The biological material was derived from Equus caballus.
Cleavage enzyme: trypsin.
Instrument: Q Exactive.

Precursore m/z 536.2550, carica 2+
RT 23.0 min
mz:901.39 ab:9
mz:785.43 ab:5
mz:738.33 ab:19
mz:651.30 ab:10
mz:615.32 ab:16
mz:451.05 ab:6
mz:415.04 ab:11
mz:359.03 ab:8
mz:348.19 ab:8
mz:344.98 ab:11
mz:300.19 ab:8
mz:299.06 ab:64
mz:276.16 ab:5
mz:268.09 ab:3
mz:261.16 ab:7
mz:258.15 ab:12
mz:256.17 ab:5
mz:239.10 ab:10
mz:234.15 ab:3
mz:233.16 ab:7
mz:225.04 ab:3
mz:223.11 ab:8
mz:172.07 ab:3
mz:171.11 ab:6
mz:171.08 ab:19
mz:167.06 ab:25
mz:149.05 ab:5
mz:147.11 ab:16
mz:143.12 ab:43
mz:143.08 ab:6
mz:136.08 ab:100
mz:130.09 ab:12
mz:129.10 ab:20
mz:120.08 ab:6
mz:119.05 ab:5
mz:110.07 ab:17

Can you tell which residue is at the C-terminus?
K (lysine).

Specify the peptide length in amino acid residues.
Peptide length = 10 residues.

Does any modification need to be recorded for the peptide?
No modification to report.

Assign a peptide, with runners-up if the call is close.
GLYSSTDNSK
Probability correct: 0.99

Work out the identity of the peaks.
129.10: y1-H2O+
130.09: y1-NH3+
136.08: immonium Y
143.12: a2+
147.11: y1+
171.11: b2+
234.15: y2+
348.19: y3+
651.30: y6+
738.33: y7+
901.39: y8+

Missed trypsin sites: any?
No missed sites.